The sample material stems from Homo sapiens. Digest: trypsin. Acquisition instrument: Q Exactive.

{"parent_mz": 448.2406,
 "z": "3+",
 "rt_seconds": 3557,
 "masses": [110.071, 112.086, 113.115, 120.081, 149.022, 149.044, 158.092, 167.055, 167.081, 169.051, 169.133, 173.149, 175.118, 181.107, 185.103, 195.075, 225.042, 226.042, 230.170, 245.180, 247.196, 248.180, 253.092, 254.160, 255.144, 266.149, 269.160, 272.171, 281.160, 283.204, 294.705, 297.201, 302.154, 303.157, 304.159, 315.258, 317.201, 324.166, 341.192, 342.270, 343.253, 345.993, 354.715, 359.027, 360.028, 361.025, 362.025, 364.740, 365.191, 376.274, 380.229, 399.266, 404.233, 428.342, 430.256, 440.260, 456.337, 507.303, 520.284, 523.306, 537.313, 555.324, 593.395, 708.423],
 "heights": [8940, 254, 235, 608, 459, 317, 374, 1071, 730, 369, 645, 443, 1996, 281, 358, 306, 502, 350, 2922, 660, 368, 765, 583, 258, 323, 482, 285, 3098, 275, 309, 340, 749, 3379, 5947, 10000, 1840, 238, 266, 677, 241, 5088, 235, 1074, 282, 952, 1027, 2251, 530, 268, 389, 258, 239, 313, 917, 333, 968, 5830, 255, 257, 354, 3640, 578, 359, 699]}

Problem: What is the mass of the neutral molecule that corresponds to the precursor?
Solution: The m/z less the proton mass (1.00728), all multiplied by 3, is 1341.700 Da.

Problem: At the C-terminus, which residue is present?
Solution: R (arginine).

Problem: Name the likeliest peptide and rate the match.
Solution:
- [+229.1629]-LIHDPVS[+79.9663]PR, probability 0.99

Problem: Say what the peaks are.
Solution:
- immonium H, 110.071
- immonium R-NH3, 112.086
- y1-NH3, 158.092
- y1, 175.118
- cleaved tag, 230.170
- internal HD, 253.092
- y2-H2O, 254.160
- y2-NH3, 255.144
- y5-H3PO4²⁺, 269.160
- y2, 272.171
- b3²⁺, 297.201
- a1, 315.258
- y3-H3PO4, 341.192
- b1, 343.253
- b4²⁺, 354.715
- a2, 428.342
- y4-H3PO4, 440.260
- b2, 456.337
- y5-H3PO4, 537.313
- b3, 593.395
- b4, 708.423

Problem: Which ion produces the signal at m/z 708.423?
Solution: m/z 708.423 = b4; the first 4 residues (LIHD), charge 1+.

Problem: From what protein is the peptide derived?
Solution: Lysine-specific demethylase 2A (KDM2A, Q9Y2K7), residues 725 to 733.

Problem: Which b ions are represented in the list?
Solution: b1, b2, b3 and b4.